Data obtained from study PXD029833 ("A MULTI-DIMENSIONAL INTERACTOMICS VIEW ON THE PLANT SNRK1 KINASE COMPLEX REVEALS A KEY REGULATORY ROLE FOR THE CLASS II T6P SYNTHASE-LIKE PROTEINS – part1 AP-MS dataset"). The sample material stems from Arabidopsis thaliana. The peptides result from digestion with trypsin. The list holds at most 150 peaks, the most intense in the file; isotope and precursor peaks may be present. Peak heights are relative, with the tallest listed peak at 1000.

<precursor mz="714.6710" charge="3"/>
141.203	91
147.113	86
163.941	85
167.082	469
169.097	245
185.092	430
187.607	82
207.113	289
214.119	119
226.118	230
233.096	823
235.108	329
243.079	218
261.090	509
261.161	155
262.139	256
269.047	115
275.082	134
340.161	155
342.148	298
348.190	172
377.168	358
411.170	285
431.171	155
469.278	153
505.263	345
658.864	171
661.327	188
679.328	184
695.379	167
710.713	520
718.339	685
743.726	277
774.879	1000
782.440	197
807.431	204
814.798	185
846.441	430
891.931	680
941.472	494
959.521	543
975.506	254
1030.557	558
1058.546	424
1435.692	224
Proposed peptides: {"EMVSFLNC[+57.0215]MALNNIKDDK": "99%"}
Modifications: carbamidomethylation on C8; Matched intensity: 62%
Peak annotations: 147.11 -> y1+; 207.11 -> int SF-CO; 233.10 -> a2+; 235.11 -> int SF; 243.08 -> b2-H2O+; 261.09 -> b2+; 261.16 -> int FL; 262.14 -> y2+; 275.08 -> int NC[+57.0215]; 342.15 -> b3-H2O+; 377.17 -> y3+; 505.26 -> y4+; 661.33 -> y11++; 718.34 -> y12++; 774.88 -> y13++; 846.44 -> y7+; 891.93 -> y15++; 941.47 -> y16++; 959.52 -> y8+; 1030.56 -> y9+; 1435.69 -> y12+